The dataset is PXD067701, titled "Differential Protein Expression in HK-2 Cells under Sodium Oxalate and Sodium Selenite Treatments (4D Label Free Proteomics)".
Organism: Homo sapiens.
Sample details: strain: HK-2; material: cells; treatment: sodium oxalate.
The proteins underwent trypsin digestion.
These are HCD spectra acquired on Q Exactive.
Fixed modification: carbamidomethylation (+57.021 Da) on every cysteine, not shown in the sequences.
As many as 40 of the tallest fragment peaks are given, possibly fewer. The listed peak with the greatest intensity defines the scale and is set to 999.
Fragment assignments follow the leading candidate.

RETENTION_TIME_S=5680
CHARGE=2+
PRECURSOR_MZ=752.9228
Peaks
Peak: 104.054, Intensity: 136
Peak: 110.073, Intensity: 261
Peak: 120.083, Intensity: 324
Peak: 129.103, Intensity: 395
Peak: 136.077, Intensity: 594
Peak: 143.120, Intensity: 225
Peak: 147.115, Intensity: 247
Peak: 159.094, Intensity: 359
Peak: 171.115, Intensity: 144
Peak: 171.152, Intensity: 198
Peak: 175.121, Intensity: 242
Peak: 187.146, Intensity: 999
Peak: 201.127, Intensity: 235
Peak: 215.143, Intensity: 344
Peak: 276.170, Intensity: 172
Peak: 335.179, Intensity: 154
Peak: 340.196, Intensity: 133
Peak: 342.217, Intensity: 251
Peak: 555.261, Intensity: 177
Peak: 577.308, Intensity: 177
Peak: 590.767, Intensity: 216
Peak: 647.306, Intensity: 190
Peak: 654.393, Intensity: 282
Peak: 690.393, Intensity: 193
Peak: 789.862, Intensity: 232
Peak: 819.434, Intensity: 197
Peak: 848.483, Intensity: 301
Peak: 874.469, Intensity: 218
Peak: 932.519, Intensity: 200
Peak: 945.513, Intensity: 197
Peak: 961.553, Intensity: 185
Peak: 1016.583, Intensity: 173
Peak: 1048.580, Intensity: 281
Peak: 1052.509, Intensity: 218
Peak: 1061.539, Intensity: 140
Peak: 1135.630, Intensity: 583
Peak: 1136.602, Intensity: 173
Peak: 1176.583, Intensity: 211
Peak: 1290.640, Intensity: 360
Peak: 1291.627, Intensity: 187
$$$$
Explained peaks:
- y1, 175.121
- y2, 276.170
- y7, 848.483
- y8, 961.553
- y9, 1048.580
- y10, 1135.630
Likeliest peptide: AGAGLSSLCLVLSTR
How sure: probable, 90%
Close rivals: none in contention
PTMs: only the fixed ones; Molecular formula: C63H113N19O21S; Calculated mass: 1503.8079 Da; Precursor error: +15.4 ppm; Cleavages seen: 6 of 14; Source protein: Putative hydrolase DDAH2 (DDAH2, O95865); Protein positions: 268-282; Observed mass: 1503.831 Da; Order not shown by the fragments: A1-L5, C9-S13